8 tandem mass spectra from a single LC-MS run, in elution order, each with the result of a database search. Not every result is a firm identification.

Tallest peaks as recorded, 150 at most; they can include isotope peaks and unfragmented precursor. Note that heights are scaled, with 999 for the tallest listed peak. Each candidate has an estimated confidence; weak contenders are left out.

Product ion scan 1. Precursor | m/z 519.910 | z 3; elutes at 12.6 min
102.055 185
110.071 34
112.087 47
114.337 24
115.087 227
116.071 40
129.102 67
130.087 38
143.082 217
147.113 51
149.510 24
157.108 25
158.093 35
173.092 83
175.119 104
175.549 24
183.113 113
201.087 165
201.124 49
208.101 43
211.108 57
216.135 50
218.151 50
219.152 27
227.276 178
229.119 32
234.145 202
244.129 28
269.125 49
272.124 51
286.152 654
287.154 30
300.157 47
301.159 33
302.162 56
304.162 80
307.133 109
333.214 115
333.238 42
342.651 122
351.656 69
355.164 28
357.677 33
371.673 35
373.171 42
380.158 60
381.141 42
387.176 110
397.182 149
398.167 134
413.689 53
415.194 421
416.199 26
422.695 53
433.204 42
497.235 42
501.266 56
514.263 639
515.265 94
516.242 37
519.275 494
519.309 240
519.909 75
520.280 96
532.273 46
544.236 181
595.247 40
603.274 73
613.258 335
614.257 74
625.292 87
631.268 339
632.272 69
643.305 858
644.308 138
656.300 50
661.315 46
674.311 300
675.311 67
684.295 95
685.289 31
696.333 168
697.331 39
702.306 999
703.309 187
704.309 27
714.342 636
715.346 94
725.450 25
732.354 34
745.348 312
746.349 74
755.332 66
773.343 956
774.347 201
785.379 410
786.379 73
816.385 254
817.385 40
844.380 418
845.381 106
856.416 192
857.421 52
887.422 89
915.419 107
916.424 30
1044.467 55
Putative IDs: unknown
Measured neutral mass: 1556.708 Da

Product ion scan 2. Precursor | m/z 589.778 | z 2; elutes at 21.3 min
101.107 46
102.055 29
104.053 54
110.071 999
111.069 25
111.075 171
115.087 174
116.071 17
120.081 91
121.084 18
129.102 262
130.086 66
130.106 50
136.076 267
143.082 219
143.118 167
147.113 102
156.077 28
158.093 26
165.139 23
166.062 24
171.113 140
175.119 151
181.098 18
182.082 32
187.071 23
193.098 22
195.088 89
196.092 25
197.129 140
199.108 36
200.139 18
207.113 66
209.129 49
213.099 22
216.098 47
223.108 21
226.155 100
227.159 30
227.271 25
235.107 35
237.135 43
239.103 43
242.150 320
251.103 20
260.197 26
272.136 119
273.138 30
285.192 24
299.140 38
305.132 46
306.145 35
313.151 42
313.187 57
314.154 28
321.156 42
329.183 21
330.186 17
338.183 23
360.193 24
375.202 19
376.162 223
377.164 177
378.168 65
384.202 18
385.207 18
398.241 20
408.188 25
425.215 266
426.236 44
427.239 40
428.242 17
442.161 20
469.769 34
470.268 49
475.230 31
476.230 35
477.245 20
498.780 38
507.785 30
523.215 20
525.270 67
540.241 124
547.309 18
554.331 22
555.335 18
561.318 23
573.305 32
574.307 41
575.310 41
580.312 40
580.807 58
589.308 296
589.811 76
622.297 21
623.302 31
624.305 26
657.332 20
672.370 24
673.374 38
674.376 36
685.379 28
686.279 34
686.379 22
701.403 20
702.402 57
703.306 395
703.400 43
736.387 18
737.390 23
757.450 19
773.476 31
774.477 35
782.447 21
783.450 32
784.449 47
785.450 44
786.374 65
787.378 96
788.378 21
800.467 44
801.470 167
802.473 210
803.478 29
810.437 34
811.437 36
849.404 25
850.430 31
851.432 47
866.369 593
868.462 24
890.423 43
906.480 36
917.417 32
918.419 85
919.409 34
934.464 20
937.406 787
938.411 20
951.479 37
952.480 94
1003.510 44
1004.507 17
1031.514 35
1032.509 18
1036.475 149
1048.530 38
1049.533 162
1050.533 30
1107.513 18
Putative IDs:
1. AAVAYYDSYR | almost certain
Bond coverage: 9 of 9 | Measured neutral mass: 1177.541 Da | Peptide ends: one end was not made by the enzyme
Peak identities:
115.087	a2
136.076	immonium Y
143.082	b2
158.093	y1-NH3
175.119	y1
242.150	b3
285.192	a4
313.187	b4
321.156	y2-NH3
338.183	y2
408.188	y3-NH3
425.215	y3
442.161	internal YYD
523.215	y4-NH3
540.241	y4
686.279	y5-NH3
703.306	y5
866.369	y6
937.406	y7
938.411	y7 isotope
1036.475	y8
1107.513	y9

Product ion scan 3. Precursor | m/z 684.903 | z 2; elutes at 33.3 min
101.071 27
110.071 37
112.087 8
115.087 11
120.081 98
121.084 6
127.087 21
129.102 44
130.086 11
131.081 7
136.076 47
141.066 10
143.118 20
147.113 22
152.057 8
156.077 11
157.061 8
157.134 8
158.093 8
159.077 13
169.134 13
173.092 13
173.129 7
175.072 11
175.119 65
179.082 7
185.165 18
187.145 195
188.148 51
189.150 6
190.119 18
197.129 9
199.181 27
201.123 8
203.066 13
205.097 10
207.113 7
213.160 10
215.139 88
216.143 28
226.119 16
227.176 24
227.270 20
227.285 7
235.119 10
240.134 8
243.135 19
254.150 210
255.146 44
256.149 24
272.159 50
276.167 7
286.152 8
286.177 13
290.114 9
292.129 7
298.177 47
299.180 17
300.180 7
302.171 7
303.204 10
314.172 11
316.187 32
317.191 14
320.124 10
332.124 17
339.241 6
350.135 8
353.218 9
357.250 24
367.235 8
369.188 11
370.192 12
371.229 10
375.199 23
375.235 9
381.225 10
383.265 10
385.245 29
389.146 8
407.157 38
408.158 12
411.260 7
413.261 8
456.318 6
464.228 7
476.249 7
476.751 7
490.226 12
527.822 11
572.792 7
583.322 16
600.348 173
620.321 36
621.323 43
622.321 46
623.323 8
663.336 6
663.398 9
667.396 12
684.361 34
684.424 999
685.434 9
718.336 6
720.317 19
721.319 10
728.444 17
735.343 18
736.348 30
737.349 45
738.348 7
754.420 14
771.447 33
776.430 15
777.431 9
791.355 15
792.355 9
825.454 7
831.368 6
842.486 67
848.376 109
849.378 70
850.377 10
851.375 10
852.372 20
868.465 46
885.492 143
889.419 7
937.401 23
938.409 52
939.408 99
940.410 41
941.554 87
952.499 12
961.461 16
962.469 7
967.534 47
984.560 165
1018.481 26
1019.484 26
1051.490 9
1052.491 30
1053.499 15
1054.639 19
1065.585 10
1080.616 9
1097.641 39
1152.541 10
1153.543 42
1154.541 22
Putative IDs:
1. GTLIVNK(+43.01)PQSLR | highly likely
Bond coverage: 8 of 11 | Measured neutral mass: 1367.791 Da
Peak identities:
101.071	immonium Q
112.087	immonium R-NH3
131.081	a2
141.066	b2-H2O
158.093	y1-NH3
159.077	b2
175.119	y1
254.150	b3-H2O
272.159	b3
357.250	a4
367.235	b4-H2O
375.235	y3
385.245	b4
583.322	y5-NH3
600.348	y5
754.420	y6-NH3
771.447	y6
868.465	y7-NH3
885.492	y7
967.534	y8-NH3
984.560	y8
1080.616	y9-NH3
1097.641	y9

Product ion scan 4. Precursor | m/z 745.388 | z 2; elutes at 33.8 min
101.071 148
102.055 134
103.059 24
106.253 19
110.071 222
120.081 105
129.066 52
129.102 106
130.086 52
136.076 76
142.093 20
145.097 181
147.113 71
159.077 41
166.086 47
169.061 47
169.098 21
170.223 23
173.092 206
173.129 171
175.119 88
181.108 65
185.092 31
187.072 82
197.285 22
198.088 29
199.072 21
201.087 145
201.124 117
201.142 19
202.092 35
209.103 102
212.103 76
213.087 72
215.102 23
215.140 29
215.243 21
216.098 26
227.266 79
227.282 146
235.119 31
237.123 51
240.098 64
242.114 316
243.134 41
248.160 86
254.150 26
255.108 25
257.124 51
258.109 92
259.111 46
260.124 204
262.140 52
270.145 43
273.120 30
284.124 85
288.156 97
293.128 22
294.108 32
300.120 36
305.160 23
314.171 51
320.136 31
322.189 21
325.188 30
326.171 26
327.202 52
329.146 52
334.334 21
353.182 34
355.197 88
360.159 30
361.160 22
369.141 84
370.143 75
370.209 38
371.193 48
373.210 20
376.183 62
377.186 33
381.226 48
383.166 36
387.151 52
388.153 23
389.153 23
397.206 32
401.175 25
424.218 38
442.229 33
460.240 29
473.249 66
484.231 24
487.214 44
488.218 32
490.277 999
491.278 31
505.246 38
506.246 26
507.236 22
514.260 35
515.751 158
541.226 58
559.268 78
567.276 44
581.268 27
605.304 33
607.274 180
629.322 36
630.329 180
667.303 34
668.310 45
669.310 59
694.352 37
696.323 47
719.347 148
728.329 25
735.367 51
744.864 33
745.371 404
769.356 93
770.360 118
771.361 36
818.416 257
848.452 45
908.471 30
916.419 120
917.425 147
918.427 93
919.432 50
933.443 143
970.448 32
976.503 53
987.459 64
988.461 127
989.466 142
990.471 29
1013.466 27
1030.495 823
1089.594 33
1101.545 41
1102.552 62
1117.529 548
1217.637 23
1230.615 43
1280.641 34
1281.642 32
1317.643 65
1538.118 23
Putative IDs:
1. GSQQLQLKPGESAF | highly likely
Bond coverage: 8 of 13 | Measured neutral mass: 1488.761 Da | Peptide ends: one end was not made by the enzyme
Peak identities:
101.071	immonium Q
102.055	immonium E
103.059	immonium E isotope
120.081	immonium F
166.086	y1
237.123	y2
255.108	b3-H2O
273.120	b3
383.166	b4-H2O
401.175	b4
514.260	b5
607.274	y6
735.367	y7
848.452	y8
976.503	y9
1089.594	y10

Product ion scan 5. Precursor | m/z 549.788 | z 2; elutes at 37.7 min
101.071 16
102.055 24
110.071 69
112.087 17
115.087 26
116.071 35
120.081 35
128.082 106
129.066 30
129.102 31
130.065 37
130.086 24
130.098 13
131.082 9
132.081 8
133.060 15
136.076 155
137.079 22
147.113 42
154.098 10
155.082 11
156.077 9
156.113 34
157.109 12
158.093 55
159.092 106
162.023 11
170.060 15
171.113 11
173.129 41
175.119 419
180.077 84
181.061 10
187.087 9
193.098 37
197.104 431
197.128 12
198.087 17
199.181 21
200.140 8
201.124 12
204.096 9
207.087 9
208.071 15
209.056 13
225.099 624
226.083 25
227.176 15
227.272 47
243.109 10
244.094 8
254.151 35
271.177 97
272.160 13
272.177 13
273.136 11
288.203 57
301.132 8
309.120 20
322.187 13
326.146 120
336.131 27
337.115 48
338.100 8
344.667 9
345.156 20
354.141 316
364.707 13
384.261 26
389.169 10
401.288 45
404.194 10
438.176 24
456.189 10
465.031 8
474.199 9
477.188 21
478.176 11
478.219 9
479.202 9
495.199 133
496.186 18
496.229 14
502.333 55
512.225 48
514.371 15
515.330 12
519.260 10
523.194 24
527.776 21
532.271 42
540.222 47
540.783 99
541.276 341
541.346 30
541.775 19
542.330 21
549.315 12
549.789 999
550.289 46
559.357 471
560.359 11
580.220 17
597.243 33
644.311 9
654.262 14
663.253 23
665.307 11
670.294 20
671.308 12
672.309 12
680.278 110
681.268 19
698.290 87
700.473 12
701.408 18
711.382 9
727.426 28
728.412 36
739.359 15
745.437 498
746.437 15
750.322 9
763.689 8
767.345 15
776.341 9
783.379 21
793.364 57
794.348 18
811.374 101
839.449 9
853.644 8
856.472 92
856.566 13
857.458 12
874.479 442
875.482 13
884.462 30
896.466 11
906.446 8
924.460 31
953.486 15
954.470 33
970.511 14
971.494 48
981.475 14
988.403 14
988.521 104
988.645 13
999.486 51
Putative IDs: none found
Measured neutral mass: 1097.561 Da

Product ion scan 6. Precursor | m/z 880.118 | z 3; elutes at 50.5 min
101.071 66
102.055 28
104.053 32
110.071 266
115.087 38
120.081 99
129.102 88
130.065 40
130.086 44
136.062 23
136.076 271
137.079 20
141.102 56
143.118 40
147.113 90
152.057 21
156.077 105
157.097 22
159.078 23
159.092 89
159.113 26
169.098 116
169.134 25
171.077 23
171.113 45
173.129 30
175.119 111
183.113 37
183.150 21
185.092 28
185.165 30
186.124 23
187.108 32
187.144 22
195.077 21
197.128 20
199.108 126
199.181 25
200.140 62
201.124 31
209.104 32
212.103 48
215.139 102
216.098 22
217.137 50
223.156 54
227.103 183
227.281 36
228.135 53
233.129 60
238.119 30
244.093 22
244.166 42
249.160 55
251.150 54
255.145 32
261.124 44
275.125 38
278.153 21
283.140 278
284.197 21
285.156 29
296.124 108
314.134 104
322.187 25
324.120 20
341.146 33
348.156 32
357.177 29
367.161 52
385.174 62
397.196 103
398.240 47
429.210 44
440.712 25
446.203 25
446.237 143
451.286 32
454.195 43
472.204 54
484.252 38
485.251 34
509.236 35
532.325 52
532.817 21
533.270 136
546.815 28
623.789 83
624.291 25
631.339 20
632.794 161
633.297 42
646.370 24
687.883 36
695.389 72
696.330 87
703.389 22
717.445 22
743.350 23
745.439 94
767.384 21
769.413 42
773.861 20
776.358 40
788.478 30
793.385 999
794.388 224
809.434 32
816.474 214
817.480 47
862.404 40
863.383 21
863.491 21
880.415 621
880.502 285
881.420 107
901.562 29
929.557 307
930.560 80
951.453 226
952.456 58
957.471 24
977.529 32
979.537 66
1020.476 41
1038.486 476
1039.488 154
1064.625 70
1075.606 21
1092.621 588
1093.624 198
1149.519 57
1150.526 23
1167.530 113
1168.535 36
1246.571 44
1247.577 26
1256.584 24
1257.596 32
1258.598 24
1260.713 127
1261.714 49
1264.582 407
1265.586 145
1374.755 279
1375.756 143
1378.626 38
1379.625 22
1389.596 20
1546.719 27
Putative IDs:
1. IGLNPIHALYPANPESASPYSPSSR | almost certain
Bond coverage: 18 of 24 | Measured neutral mass: 2637.332 Da | Peptide ends: one end was not made by the enzyme
Peak identities:
102.055	immonium E
110.071	immonium H
136.076	immonium Y
137.079	immonium Y isotope
141.102	internal PA-CO
143.118	a2
157.097	internal SP-CO
159.078	internal SA
169.098	internal PA
171.113	b2
175.119	y1
185.092	internal SP
199.108	internal PE-CO
200.140	internal LN-CO
209.104	internal HA
212.103	internal NP
223.156	internal IH-CO
227.103	internal PE
228.135	internal LN
233.129	internal YP-CO
251.150	internal IH
261.124	internal YP
283.140	internal PAN
284.197	b3
285.156	internal GLN
296.124	internal PES-H2O
314.134	internal PES
322.187	internal IHA
341.146	internal NPE
348.156	internal SPY
385.174	internal PESA
397.196	y7++
398.240	b4
429.210	y4-NH3
440.712	y8++
446.203	internal YPAN
446.237	y4
472.204	internal PESAS
485.251	internal HALY
509.236	internal PANPE
532.325	internal PIHAL
533.270	y5
546.815	b10++
623.789	y12-H2O++
624.291	y12-H2O++ isotope
632.794	y12++
633.297	y12++ isotope
687.883	b13++
695.389	internal PIHALY
696.330	y6
717.445	a7
745.439	b7
773.861	y15++
776.358	y7-NH3
788.478	a8
793.385	y7
794.388	y7 isotope
816.474	b8
817.480	b8 isotope
862.404	y8-H2O
863.383	y8-NH3
901.562	a9
929.557	b9
930.560	b9 isotope
951.453	y9
952.456	y9 isotope
1020.476	y10-H2O
1038.486	y10
1039.488	y10 isotope
1064.625	a10
1092.621	b10
1093.624	b10 isotope
1149.519	y11-H2O
1150.526	y11-H2O isotope
1167.530	y11
1168.535	y11 isotope
1246.571	y12-H2O
1247.577	y12-H2O isotope
1260.713	b12
1261.714	b12 isotope
1264.582	y12
1265.586	y12 isotope
1374.755	b13
1375.756	b13 isotope
1378.626	y13
1379.625	y13 isotope
1546.719	y15

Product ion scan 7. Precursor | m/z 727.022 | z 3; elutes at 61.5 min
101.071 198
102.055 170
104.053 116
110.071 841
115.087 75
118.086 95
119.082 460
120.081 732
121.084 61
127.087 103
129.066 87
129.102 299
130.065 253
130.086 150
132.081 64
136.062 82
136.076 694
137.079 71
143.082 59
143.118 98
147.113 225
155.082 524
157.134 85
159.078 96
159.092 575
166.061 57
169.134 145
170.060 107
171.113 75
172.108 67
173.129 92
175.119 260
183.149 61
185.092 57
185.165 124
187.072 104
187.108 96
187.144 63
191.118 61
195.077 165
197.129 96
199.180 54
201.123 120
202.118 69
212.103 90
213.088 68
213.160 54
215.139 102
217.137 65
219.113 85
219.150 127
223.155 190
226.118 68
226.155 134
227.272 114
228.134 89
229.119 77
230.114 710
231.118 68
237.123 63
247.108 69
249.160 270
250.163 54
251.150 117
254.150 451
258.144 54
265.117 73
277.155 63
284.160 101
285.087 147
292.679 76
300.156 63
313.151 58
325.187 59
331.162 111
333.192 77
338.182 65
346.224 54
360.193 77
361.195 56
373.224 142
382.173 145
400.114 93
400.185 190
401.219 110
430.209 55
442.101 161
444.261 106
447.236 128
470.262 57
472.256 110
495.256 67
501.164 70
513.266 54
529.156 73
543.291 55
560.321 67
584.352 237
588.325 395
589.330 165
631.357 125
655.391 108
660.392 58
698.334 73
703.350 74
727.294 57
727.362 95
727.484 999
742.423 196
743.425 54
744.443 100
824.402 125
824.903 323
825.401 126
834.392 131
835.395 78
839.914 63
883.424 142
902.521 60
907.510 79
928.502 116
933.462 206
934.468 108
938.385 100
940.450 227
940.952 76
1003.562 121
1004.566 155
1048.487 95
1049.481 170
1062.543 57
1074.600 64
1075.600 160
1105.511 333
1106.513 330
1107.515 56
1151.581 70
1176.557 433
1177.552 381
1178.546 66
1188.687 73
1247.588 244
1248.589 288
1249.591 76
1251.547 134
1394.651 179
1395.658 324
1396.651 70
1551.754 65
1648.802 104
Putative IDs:
1. DALNSGDTAALAEWSAPIQAR plus a sodium ion in place of a proton (+21.982 Da), site not determined | about even
Measured neutral mass: 2178.044 Da
Peak identities:
101.071	immonium Q
102.055	immonium E
159.078	a2
159.092	immonium W
175.119	y1
187.072	b2
292.679	y5++
300.156	b3
584.352	y5
655.391	y6
742.423	y7
743.425	y7 isotope
839.914	y16++
883.424	y17++
928.502	y8
938.385	b10
940.450	y18++
940.952	y18++ isotope
1251.547	b13

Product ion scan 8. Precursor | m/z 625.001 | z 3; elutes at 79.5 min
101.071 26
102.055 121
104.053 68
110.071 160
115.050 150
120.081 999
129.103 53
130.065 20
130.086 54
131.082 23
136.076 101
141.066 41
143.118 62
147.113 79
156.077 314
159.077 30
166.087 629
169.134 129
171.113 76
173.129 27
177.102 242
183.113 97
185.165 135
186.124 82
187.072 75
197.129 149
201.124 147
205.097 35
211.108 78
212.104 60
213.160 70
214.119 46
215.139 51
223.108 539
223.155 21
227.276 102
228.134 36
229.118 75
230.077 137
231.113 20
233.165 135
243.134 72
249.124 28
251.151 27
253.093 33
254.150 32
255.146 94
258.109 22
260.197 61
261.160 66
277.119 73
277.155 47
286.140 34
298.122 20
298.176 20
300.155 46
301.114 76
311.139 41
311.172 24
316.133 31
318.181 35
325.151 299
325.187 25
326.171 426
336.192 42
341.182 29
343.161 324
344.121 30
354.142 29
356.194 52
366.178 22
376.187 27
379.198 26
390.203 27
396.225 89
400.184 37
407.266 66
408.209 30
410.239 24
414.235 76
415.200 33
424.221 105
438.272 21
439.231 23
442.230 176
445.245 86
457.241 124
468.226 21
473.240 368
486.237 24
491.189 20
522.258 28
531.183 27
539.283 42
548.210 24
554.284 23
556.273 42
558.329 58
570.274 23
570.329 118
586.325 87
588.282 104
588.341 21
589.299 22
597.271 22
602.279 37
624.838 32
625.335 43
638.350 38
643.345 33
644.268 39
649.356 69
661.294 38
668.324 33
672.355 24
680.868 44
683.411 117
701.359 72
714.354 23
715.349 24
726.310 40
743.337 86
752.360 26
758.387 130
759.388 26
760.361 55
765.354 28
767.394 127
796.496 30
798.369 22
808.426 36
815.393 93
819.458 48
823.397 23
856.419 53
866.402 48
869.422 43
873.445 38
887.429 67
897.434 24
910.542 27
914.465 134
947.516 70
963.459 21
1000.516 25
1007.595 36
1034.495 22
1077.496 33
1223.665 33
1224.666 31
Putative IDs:
1. (+43.01)-ADAVLHDTPNILYFIK | more likely than not
Measured neutral mass: 1871.981 Da
Peak identities:
110.071	immonium H
115.050	b1
120.081	immonium F
129.103	y1-H2O
130.086	y1-NH3
136.076	immonium Y
147.113	y1
230.077	b2
260.197	y2
277.155	y4-NH3++
286.140	internal DAV
301.114	b3
325.187	internal PNI
354.142	internal HDT
366.178	internal LHD
400.184	b4
407.266	y3
424.221	internal LYF
438.272	internal PNIL
570.329	y4
672.355	y11-NH3++
680.868	y11++
683.411	y5
765.354	b7
796.496	y6
866.402	b8
910.542	y7
963.459	b9
1007.595	y8
1077.496	b10
1223.665	y10
1224.666	y10 isotope

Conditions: The protein sample was treated with trypsin for digestion. Fragmentation was done with HCD.